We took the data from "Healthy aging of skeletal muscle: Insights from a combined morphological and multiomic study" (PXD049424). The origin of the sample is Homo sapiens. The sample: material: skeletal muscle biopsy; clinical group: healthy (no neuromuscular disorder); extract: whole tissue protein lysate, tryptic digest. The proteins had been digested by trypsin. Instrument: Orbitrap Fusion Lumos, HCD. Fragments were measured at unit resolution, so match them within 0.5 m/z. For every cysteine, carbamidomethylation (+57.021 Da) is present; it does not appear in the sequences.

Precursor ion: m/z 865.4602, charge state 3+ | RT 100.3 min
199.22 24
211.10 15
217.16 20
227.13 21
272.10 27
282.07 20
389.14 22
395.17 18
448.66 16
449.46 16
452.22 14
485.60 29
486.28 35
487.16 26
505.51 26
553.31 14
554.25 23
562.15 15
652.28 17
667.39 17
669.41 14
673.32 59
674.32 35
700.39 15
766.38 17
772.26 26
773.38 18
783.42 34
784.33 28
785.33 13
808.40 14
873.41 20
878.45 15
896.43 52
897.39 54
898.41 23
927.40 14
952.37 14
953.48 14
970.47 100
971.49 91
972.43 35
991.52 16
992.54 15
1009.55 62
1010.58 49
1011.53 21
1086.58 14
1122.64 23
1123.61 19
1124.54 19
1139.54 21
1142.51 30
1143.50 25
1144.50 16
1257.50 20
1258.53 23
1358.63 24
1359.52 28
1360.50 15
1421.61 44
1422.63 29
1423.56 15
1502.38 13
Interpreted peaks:
mz,ion
272.10,y2 +PR
673.32,y6
772.26,y7 +V
873.41,y8 +T
970.47,y9 +P
1142.51,y11 +GD
1257.50,y12 +D
1358.63,y13 +T
211.10,b2 +LP
199.22,b4 2+ +EG
783.42,b8
896.43,b9 +I
1009.55,b10 +I
1122.64,b11 +L
669.41,b13 2+ +LT
1124.54,y11-H2O
652.28,b7-H2O
878.45,b9-H2O
991.52,b10-H2O
953.48,y9-NH3 or y18-H2O 2+
1010.58,b10 M+1
1123.61,b11 M+1
1143.50,y11 M+1
Proposed peptides: {"LPEGSVSLIILLTDGDPTVGETNPR selected as M+1": "75%", "something else": "25%"}
Precursor neutral mass: 2593.359 Da (M+1 peak)